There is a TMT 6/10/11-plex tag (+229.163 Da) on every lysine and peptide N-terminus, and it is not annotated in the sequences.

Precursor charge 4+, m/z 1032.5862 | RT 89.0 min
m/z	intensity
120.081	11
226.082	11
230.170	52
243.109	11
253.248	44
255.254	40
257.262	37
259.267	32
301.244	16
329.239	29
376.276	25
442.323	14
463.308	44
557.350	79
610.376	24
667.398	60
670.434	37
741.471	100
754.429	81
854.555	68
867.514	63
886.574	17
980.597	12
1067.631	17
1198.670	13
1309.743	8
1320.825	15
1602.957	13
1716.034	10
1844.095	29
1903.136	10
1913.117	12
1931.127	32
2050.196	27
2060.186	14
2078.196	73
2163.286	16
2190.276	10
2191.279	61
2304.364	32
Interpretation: VLDLAIPVNRPGQIQSFLLSGNQNQQSILSGFSK (confidence 50%); else VLDLAIPVNRPGQLQSFLLSGNQNQQSILSGFSK (confidence 50%)
I/L variants: identical fragment masses.
Explained peaks for the leading candidate: 120.081 is immonium F, 230.170 is intact tag, 243.109 is int NQ, 301.244 is a1+, 329.239 is b1+, 376.276 is y1+, 442.323 is b2+, 463.308 is y2+, 557.350 is b3+, 610.376 is y3+, 667.398 is y4+, 670.434 is b4+, 741.471 is b5+, 754.429 is y5+, 854.555 is b6+, 867.514 is y6+, 980.597 is y7+, 1067.631 is y8+, 1320.825 is b10+, 1602.957 is b13+, 1716.034 is b14+, 1844.095 is b15+, 1903.136 is a16+, 1913.117 is b16-H2O+, 1931.127 is b16+, 2050.196 is a17+, 2060.186 is b17-H2O+, 2078.196 is b17+, 2163.286 is a18+, 2191.279 is b18+, 2304.364 is b19+

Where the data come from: Sample origin: Lathyrus oleraceus subsp. oleraceus. Experimental condition: material: seed protein isolate. Proteolytic enzyme: trypsin. Recorded on Q Exactive.